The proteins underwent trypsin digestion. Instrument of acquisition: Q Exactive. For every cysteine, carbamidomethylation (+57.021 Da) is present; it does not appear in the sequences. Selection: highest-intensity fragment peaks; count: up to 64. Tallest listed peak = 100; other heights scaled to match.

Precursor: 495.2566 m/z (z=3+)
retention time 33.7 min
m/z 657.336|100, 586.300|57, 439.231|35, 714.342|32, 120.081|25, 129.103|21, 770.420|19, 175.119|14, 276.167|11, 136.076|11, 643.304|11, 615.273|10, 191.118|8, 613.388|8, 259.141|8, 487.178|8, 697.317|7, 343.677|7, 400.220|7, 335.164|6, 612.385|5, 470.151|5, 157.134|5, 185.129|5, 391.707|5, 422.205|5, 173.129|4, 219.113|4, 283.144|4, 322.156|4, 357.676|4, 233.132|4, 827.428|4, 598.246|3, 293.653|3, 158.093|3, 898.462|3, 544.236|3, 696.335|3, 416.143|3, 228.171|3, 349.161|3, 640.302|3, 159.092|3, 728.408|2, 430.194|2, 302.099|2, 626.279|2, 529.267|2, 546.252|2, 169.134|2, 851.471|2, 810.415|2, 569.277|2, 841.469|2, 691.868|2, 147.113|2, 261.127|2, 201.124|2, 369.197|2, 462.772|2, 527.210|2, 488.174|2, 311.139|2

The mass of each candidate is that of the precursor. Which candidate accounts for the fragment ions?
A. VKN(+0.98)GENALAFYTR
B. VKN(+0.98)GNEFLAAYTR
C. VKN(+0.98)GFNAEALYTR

Answer: A, VKN(+0.98)GENALAFYTR. Matched b and y ions: 16 for A, 8 for B and 5 for C.

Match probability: 95%
Fragment matches: y1 +R (175.119); y2 +T (276.167); y3 +Y (439.231); y4 +F (586.300); y4^2 (293.653); y5 +A (657.336); y6 +L (770.420); b2 +VK (228.171); b4 +N(+0.98)G (400.220); b5 +E (529.267); b6 +N (643.304); b6^2 (322.156); b7 +A (714.342); b7^2 (357.676); b8 +L (827.428); b9 +A (898.462); y1-NH3 (158.093); y2-NH3 (259.141); y3-NH3 (422.205); y4-NH3 (569.277); b6-NH3 (626.279); b7-H2O (696.335); b7-NH3 (697.317); b7-NH3^2 (349.161); int. AL-CO (157.134); int. AL (185.129); int. AF-CO (191.118); int. AF (219.113); int. FY-CO (283.144); int. N(+0.98)GE (302.099); int. FY (311.139); int. N(+0.98)GEN (416.143); int. KN(+0.98)GE (430.194); imm F (120.081); imm Y (136.076)